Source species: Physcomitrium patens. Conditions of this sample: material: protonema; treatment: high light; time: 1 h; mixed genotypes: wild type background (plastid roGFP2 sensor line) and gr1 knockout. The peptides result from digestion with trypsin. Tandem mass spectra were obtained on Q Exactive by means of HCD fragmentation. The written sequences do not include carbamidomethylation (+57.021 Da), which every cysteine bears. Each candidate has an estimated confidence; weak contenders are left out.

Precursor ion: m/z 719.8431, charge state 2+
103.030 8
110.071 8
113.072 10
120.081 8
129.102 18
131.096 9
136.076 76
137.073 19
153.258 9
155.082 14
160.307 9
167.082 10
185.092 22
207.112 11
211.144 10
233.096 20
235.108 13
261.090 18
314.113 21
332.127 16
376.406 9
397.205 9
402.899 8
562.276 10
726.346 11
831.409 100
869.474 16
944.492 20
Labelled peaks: {"129.102": "y1-H2O", "136.076": "imm. Y", "207.112": "internal AY-CO", "211.144": "internal IP", "233.096": "a2", "235.108": "internal AY", "261.090": "b2", "314.113": "b3-H2O", "332.127": "b3", "831.409": "y7", "944.492": "y8"}
Likeliest peptide: EMAYIPLDEETK
Confidence: strong
Not ruled out: nothing close
Calculated mass: 1437.6697 Da | Mass error: +1.3 ppm | Bond coverage: 4 of 11 | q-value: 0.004